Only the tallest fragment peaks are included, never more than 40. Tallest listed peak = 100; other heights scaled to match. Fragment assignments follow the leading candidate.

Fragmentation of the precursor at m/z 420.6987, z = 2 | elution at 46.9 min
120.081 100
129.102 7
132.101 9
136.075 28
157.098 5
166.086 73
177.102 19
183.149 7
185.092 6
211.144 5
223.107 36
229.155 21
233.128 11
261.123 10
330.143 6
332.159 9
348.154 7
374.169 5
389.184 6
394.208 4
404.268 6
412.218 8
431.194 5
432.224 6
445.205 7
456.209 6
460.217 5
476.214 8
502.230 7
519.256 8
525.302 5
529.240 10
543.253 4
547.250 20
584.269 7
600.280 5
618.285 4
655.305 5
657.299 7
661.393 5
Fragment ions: 120.081 = F immonium | 166.086 = y1 | 223.107 = y2 | 136.075 = Y immonium | 547.250 = b6 | 233.128 = int. PY-CO | 261.123 = int. PY | 529.240 = b6-H2O | 332.159 = int. PYA | 476.214 = b5 | 519.256 = a6 | 348.154 = b3 | 657.299 = b8-H2O | 185.092 = b2 | 330.143 = b3-H2O | 389.184 = int. PYAG | 460.217 = int. PYAGA | 600.280 = b7-H2O | 157.098 = a2 | 618.285 = b7
Candidates:
  SPYAGAAGF	99%
Modifications: none
Error: +1.8 ppm
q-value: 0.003
Protein: Polypyrimidine tract-binding protein 3 (PTBP3, O95758)
Location: 303-311
Species: Homo sapiens
Residues whose order the peaks leave open: S1-P2, A4-G5

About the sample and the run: The biological material was derived from Homo sapiens. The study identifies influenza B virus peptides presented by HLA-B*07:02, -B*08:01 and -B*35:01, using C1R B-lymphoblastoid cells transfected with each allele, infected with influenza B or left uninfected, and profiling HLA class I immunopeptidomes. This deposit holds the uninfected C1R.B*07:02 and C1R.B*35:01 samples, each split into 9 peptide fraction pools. The sample: strain: C1R.B*35:01; material: B-lymphoblastoid cells; genotype: transfected with HLA-B*35:01; treatment: uninfected; extract: HLA class I peptides immunopurified with W6/32 antibody; fraction: pool 4. Enzyme: none (no digestion step). These spectra were measured on Q Exactive.